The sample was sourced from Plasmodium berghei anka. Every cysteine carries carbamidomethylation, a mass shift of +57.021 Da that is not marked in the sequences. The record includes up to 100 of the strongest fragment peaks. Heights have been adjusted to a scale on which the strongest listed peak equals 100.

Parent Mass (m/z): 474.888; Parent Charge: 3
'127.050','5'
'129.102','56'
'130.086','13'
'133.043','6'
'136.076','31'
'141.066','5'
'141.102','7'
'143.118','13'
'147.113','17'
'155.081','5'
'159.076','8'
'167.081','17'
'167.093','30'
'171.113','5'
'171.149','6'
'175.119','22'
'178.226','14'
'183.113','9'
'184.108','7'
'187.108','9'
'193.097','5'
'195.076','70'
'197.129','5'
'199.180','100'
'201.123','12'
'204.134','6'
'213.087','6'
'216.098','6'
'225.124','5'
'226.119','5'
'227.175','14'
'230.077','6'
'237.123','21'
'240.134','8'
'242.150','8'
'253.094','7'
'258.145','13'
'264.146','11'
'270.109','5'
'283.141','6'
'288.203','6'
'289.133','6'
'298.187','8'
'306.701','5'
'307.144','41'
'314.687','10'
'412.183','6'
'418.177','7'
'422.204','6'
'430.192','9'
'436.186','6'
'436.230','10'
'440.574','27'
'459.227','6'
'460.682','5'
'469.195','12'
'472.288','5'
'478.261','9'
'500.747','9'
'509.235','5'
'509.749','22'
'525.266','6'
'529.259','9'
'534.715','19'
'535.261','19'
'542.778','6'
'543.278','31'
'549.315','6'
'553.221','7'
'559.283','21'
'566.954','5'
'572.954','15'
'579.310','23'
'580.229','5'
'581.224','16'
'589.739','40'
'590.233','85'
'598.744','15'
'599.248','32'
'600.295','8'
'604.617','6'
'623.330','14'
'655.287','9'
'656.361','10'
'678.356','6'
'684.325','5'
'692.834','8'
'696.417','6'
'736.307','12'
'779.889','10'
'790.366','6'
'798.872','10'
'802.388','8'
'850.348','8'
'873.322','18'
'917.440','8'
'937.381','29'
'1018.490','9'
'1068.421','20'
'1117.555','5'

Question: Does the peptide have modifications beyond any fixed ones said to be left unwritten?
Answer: No, none.

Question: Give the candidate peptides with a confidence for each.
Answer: LIQMSNHYECK
Match confidence: firm

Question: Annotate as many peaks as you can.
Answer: y1-18 129.102 | y1-17 130.086 | Imm-C(cam) 133.043 | Imm-Y 136.076 | y1 147.113 | a2 199.180 | b2 227.175 | y2-18 289.133 | y2 307.144 | y3-18 418.177 | y3 436.186 | y7-17(2+) 460.682 | y7(2+) 469.195 | y8(2+) 534.715 | y9-18(2+) 589.739 | y9-17(2+) 590.233 | y9(2+) 598.744 | y4 599.248 | y10(2+) 655.287 | y5 736.307 | y6 850.348 | y7 937.381 | y8 1068.421

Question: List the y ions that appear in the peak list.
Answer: y1, y2, y3, y4, y5, y6, y7, y8, y9 and y10.

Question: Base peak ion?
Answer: The peak at m/z 199.180 comes from a2, that is, the first 2 residues (LI), charge 1+, minus CO.